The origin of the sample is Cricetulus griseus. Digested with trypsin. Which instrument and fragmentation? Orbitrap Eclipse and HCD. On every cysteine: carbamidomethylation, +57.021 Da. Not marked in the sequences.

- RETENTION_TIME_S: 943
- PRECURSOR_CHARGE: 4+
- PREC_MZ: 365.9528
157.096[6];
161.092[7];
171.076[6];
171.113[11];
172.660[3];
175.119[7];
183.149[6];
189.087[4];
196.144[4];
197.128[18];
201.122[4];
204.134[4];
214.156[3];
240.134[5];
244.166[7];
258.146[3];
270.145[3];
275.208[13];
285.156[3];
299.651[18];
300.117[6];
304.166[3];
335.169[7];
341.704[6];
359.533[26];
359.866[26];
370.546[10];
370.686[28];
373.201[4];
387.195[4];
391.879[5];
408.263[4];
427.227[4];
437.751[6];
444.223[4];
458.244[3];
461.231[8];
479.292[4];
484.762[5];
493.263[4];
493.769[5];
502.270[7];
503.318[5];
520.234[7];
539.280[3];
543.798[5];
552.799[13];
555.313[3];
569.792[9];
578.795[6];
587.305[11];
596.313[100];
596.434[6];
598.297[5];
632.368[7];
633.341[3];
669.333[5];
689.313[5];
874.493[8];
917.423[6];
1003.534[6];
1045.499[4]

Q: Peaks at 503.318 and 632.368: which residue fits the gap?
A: Observed 129.050, residue mass 129.043, matched to glutamate (E).

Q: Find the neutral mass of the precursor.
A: The value is 1459.782 Da, the product of (m/z − 1.00728) and 4.

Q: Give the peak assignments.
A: 275.208 = y_2 +KK; 503.318 = y_4 +VE; 632.368 = y_5 +E; 874.493 = y_7 +NK; 437.751 = y_7++; 1003.534 = y_8 +E; 502.270 = y_8++; 552.799 = y_9++ +T; 596.313 = y_10++ +S; 157.096 = b_2 +VG; 587.305 = b_6; 493.263 = y_8-H2O++; 493.769 = y_8-NH3++; 543.798 = y_9-H2O++; 240.134 = int GIS-H2O; 258.146 = int GIS

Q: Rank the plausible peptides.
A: VGISTENKEVEKK
Confidence: 99%

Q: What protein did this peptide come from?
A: Proteasome activator subunit 3 interacting protein 1 (A0A8C2MC18), residues 125 to 137 (not unique: other genes encoding it, 1).

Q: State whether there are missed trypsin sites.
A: The number of missed sites is 2: after K8 and K12.

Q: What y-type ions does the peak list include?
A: y2, y4, y5, y7, y8, y9 and y10.

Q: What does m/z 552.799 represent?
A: m/z 552.799: y_9++, the last 9 residues (TENKEVEKK), charge 2+.